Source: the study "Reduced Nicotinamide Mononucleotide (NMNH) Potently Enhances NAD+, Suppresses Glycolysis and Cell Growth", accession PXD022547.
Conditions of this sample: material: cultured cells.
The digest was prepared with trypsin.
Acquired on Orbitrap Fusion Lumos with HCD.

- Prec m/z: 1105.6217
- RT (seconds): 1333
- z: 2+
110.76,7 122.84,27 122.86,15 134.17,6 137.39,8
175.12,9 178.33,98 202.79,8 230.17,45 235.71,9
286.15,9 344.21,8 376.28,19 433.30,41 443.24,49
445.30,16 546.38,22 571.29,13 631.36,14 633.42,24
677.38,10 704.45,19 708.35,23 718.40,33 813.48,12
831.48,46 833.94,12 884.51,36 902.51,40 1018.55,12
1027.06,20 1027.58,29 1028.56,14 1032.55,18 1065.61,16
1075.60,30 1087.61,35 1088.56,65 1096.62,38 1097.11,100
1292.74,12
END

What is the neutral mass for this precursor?
Using (m/z − 1.00728) × 2, the mass is 2209.229 Da.

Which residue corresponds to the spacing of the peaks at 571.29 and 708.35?
The separation is 137.06, consistent with histidine (H) at residue mass 137.06.

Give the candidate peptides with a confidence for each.
* SK[TMT6plex]VGSTENIK[TMT6plex]HQPGGGR: very high, 99%

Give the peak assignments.
1097.11  prec-NH3++
443.24  y5
230.17  tag ion
1096.62  prec-H2O++
884.51  b12++
708.35  y7
1032.55  b8
1065.61  y8
445.30  b2
571.29  y6
1292.74  y10
833.94  y14++
175.12  y1

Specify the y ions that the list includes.
y1, y5, y6, y7, y8, y10 and y14.